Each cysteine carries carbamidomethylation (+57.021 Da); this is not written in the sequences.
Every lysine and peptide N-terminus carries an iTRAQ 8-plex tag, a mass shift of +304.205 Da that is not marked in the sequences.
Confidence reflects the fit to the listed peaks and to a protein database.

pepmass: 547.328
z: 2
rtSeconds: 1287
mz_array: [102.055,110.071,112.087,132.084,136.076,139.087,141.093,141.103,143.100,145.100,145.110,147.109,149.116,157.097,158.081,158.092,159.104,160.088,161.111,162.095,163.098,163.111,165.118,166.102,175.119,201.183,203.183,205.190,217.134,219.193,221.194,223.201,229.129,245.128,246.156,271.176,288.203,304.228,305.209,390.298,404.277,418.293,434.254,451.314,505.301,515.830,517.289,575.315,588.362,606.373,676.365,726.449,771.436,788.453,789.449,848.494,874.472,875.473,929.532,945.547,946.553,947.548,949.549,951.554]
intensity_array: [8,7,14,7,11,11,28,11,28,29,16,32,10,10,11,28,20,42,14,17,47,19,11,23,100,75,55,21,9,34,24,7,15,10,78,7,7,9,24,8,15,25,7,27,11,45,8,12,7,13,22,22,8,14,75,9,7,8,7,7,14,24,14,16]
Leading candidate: LITSEAR (fair)
Observed mass: 1092.641 Da
Annotation: {"y1": 175.119, "y2": 246.156, "y6": 676.365, "b1": 418.293, "b5": 848.494, "y1-NH3": 158.092, "y2-NH3": 229.129, "a1": 390.298, "E immonium": 102.055, "R-NH3 immonium": 112.087}

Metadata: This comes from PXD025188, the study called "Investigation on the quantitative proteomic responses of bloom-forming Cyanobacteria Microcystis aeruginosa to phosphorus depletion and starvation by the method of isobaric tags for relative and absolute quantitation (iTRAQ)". Sample species: Microcystis aeruginosa. Sample details: strain: FACHB-905; material: cells; medium: BG-11 with varied phosphorus; time: 7 days; mixed conditions: phosphorus 5.4 mg/L (2 replicates), 0.054 mg/L (3 replicates), 0 mg/L (3 replicates); fraction: SCX fraction 5. Enzyme: trypsin. The instrument in this experiment was Q Exactive HF; ions were fragmented by HCD.